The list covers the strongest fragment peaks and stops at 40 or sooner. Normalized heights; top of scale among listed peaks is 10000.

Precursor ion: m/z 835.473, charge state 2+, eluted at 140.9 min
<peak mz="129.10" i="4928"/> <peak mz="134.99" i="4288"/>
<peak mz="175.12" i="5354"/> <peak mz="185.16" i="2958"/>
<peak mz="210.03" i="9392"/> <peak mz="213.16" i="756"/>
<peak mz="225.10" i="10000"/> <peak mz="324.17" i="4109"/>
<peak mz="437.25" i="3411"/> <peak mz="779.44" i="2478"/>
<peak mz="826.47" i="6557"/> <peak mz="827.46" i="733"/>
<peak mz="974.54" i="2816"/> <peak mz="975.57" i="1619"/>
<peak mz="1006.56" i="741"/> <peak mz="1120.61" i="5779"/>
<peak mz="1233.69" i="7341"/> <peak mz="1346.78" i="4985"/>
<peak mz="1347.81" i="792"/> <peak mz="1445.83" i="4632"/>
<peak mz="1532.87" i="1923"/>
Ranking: {"HSVILNQVTYGIAVR": 0.99}
Modifications: none; Molecular formula: C75H124N22O21; Explained intensity: 75%; Bonds covered: 8 of 14; From protein: Aspartate carbamoyltransferase catalytic subunit (pyrB, Q88D30); Location: 297-311; Protein's organism: Pseudomonas putida; Precursor neutral mass: 1668.931 Da; Residues the ladder does not order: Q7-V8, T9-V14
Assigned peaks:
175.12 → y1+
185.16 → internal VI-CO
213.16 → internal VI
225.10 → b2+
324.17 → b3+
437.25 → b4+
779.44 → y7+
826.47 → precursor-H2O++
974.54 → b9-H2O+
1006.56 → y9+
1120.61 → y10+
1233.69 → y11+
1346.78 → y12+
1445.83 → y13+
1532.87 → y14+

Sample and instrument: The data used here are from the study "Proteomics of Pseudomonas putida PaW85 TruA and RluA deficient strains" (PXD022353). Source organism: Pseudomonas putida KT2440. Conditions of this sample: strain: PaW85 (KT2440 isogenic); material: whole cells; genotype: truA deletion; medium: M9 glucose + casamino acids; time: mid-log phase. The digest was prepared with trypsin. Measured on LTQ Orbitrap XL.